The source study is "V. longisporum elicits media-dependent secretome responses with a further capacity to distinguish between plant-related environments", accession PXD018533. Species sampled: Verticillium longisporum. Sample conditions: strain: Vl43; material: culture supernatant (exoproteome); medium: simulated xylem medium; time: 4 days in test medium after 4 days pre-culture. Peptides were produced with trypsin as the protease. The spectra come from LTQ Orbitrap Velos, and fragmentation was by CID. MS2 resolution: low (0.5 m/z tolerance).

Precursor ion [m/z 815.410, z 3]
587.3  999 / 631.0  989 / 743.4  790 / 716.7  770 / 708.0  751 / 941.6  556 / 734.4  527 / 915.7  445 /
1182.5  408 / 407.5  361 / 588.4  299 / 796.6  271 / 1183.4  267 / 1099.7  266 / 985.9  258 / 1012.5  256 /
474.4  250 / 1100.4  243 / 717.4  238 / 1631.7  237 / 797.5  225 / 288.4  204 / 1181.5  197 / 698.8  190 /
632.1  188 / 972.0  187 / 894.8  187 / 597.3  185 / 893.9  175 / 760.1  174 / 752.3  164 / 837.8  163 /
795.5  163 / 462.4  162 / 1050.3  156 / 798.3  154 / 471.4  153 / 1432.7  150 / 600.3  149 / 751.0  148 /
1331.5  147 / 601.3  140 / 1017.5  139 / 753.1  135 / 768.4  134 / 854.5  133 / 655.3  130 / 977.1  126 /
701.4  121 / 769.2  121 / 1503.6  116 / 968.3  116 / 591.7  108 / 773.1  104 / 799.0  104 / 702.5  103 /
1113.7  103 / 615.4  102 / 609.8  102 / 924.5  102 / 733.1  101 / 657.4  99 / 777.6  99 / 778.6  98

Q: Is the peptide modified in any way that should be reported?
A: No, none to report.

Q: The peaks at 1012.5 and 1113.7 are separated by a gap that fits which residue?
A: Difference 101.2, in line with threonine (T) (residue mass 101.0).

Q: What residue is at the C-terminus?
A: R (arginine).

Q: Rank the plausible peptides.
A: EGDSLIYMATHITAQPEIGELR
How sure: high, 99%
Alternatives: none close

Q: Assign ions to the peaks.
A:
y2 288.4
y7 2+ 407.5
y8 2+ 471.4
y4 474.4
y5 587.3
y5 isotope 588.4
b6-H2O 597.3
b11 2+ 609.8
b6 615.4
b12-H2O 2+ 657.4
b13-H2O 2+ 708.0
y6 or b13 2+ 716.7
y13 2+ 733.1
b14-H2O 2+ 743.4
b14 2+ 752.3
y14 2+ 768.4
y7-H2O 795.5
y16 2+ 915.7
y8-NH3 924.5
y8 941.6
y17 2+ 972.0
b18-H2O 2+ 977.1
b18 2+ 985.9
y9 1012.5
y10 1113.7
b12 1331.5
b13 1432.7
b14 1503.6
b15 1631.7